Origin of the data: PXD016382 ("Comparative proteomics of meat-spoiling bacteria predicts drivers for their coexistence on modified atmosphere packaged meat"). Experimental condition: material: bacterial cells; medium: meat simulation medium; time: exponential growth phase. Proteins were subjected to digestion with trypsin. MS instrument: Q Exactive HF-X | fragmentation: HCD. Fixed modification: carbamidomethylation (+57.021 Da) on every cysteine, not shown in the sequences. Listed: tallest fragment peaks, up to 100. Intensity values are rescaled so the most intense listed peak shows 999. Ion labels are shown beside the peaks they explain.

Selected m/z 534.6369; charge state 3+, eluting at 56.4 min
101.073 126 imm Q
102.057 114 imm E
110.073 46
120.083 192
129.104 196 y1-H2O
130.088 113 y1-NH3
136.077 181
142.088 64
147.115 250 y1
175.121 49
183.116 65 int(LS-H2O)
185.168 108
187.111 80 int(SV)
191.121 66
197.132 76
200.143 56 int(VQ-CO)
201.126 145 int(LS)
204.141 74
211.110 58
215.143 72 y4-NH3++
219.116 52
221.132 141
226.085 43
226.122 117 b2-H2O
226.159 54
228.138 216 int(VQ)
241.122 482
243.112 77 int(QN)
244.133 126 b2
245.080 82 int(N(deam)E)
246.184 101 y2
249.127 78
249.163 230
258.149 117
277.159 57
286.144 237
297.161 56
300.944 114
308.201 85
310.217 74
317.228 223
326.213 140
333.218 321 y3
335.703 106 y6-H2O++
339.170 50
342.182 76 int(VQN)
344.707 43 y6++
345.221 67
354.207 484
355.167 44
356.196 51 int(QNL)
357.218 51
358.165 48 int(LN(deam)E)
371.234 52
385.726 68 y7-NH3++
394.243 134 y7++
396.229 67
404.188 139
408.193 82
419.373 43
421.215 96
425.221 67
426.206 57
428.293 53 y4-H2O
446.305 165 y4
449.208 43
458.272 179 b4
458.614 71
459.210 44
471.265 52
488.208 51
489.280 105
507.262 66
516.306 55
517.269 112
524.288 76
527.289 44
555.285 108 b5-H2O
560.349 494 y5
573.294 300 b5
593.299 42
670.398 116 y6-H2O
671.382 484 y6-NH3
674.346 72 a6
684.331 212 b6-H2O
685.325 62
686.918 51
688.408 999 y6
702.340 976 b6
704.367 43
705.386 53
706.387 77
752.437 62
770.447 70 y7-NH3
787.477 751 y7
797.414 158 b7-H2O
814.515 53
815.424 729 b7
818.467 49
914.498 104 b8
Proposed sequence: KDTLN(deam)EIVQNLSVK
Confidence in the match: 98%
Calculated mass: 1600.8672 Da; Share of listed intensity explained: 61%; Bond coverage: 11 of 13; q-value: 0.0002; Taxon: Brochothrix thermosphacta; Residues the ladder does not order: K1-D2, T3-L4